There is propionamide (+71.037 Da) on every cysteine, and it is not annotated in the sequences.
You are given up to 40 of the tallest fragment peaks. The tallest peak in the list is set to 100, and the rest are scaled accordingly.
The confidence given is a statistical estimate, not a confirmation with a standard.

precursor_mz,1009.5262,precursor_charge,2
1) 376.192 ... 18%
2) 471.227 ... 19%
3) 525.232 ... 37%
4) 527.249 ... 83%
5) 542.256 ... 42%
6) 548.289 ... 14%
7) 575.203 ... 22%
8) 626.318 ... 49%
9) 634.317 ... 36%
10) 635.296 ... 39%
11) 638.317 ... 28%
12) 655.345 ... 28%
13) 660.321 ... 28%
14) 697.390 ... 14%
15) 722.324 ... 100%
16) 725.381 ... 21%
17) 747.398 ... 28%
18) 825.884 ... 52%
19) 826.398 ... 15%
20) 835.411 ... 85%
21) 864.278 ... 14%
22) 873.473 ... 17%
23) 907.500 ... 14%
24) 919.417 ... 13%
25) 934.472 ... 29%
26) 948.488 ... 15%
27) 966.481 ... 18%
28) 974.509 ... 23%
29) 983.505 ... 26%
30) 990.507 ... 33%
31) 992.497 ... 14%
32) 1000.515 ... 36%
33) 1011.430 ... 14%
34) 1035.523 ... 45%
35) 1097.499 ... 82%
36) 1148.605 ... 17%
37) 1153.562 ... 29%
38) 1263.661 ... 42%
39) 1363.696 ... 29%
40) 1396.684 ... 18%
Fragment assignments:
m/z 376.19: y3
m/z 635.30: y5
m/z 722.32: y6
m/z 835.41: y7
m/z 934.47: y8
m/z 1035.52: y9
m/z 1148.61: y10
m/z 1363.70: y12
m/z 471.23: b4
m/z 542.26: b5
m/z 655.35: b6
m/z 983.51: b9
m/z 525.23: b5-NH3
m/z 638.32: b6-NH3
m/z 966.48: b9-NH3
m/z 1000.52: p-H2O^2
Peptide call: QNLDALTNLTVLSMQSNR (0.99)
Modifications: none
Formula: C83H144N26O30S
Precursor error: +5.7 ppm
Matched intensity: 46%
Taxon: Homo sapiens
Cleavage: one end was not made by the enzyme
Order not fixed by the main ion series: Q1-D4, T7-N8, M14-Q15, S16-R18

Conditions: Sample species: Homo sapiens. Sample details: material: cerebral cortex; clinical group: Alzheimer disease; extract: sarkosyl-insoluble fraction. Digested with trypsin. Instrument for these spectra: timsTOF Pro.